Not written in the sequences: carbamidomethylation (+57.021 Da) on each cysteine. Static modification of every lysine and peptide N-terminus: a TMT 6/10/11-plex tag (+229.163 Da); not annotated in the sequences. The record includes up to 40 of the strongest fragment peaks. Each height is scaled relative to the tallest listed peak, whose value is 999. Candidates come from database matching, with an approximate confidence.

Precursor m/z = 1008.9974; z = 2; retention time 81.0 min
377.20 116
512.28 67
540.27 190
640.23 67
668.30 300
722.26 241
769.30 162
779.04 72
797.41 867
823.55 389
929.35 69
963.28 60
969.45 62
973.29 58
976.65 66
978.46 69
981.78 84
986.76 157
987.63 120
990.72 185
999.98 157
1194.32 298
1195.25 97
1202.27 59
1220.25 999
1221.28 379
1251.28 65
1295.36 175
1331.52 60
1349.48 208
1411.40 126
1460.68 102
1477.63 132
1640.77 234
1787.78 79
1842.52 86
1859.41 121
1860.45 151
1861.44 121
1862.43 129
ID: FYQEPNGETPSSLYR
P(correct): 99%
Mass error: +0.5 ppm; Share of listed intensity explained: 73%; Backbone bonds with an ion: 6 of 14; Protein match: THO complex subunit 2 (THOC2, Q8NI27); Position in protein: 254-268; Protein's organism: Homo sapiens; Measured neutral mass: 2015.980 Da; Residues whose order the peaks leave open: P5-E8, P10-R15
What each peak is:
  1220.25 y11
  797.41 b4
  823.55 y7
  1221.28 y11 isotope
  668.30 b3
  1194.32 b8
  722.26 y6
  1640.77 y14
  1349.48 y12
  540.27 b2
  1295.36 b9
  769.30 a4
  999.98 prec-H2O 2+
  1477.63 y13
  377.20 b1
  1460.68 y13-NH3
  1195.25 b8 isotope
  640.23 a3
  512.28 a2
  1331.52 y12-H2O

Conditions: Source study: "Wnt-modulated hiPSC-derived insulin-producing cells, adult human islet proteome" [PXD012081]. This one is from Homo sapiens. Sample details: run type: fraction series; material: hiPSC-derived pancreatic endocrine cells and adult pancreatic islets (mixed in TMT pool); extract: basic pH reversed-phase peptide fraction. Peptides were produced with trypsin as the protease. The instrument in this experiment was Orbitrap Fusion; ions were fragmented by CID. Fragments were measured at unit resolution, so match them within 0.5 m/z.